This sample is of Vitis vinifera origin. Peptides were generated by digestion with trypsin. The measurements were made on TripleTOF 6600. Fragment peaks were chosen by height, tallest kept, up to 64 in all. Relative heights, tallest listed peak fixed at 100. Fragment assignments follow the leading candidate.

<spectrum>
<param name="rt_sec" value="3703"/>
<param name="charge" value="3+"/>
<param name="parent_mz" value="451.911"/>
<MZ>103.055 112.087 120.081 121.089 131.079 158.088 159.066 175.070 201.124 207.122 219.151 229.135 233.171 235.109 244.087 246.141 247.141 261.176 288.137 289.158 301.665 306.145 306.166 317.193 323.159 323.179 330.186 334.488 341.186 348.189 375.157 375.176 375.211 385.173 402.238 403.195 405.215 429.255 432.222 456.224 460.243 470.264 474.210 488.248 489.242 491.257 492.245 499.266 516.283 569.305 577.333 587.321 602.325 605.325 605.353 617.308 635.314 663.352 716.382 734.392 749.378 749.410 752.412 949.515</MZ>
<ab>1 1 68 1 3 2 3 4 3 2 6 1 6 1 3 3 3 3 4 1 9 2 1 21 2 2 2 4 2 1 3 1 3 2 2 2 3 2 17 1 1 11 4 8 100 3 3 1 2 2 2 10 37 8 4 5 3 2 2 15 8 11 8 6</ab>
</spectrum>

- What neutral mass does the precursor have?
  1352.711 Da, where the mass equals 3 times (m/z − 1.00728).

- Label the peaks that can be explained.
  317.19,y(3) +AAR
432.22,y(4) +D
489.24,y(5) +G
602.33,y(6) +L
301.67,y(6)^2
749.38,y(7) +F
375.21,y(7)^2
949.52,y(9) +SL
306.15,b(3) +ASF
405.22,b(4) +V
492.25,b(5) +S
605.33,b(6) +L
752.41,b(7) +F
158.09,y(1)-NH3
229.14,y(2)-NH3
516.28,y(10)-NH3^2
288.14,b(3)-H2O
587.32,b(6)-H2O
734.39,b(7)-H2O
131.08,a(2)
577.33,a(6)
201.12,int(SL)
219.15,int(FV-CO)
235.11,int(SF)
247.14,int(FV)
330.19,int(SLF-H2O)
348.19,int(SLF)
112.09,R-NH3 immonium
120.08,F immonium

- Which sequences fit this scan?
  1. ASFVSLFLGDAAR (99%)

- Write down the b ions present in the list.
  b3, b4, b5, b6 and b7.

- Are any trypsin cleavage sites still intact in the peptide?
  Zero missed sites.

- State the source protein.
  FAD-binding PCMH-type domain-containing protein (VIT_10s0003g05450, F6HM03), residues 309 to 321; it is shared, with other genes numbering 7.

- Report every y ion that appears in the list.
  y3, y4, y5, y6, y7 and y9.